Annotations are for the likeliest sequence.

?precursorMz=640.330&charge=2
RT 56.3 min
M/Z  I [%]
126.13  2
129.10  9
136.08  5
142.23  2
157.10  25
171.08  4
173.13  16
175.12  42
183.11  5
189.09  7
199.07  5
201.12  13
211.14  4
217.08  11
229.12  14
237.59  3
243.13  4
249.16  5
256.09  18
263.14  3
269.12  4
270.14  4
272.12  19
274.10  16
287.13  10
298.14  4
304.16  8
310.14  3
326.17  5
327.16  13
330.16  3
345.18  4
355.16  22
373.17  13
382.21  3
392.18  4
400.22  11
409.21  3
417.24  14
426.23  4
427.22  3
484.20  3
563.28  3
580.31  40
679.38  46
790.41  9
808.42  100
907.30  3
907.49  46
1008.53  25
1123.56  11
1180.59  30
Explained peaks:
175.12  y1 +R
304.16  y2 +E
417.24  y3 +L
580.31  y4 +Y
679.38  y5 +V
808.42  y6 +E
907.49  y7 +V
1008.53  y8 +T
1123.56  y9 +D
1180.59  y10 +G
157.10  b2 +VG
272.12  b3 +D
373.17  b4 +T
287.13  y2-17
400.22  y3-17
563.28  y4-17
790.41  y6-18
355.16  b4-18
129.10  a2
345.18  a4
173.13  internal TV-28
183.11  internal TV-18
189.09  internal DT-28
199.07  internal DT-18
201.12  internal TV
217.08  internal DT
229.12  internal VE
243.13  internal LE
256.09  internal GDT-18
263.14  internal VY
274.10  internal GDT
330.16  internal TVE
392.18  internal EVY
136.08  Imm-Y
Peptide call: VGDTVEVYLER
Posterior probability: 99%
Competing matches: none in contention
Elemental formula: C56H90N14O20; Monoisotopic mass: 1278.6456 Da; Bonds covered: 10 of 10; Precursor neutral mass: 1278.645 Da

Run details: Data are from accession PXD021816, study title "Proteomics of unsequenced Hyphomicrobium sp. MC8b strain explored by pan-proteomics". Sample organism: Hyphomicrobium sp. MC8b. Sample conditions: strain: MC8b; material: cells; medium: mineral minimal medium; time: exponential phase; genome: PRJEB40967. Enzyme used for proteolysis: trypsin. Data were collected on Q Exactive HF.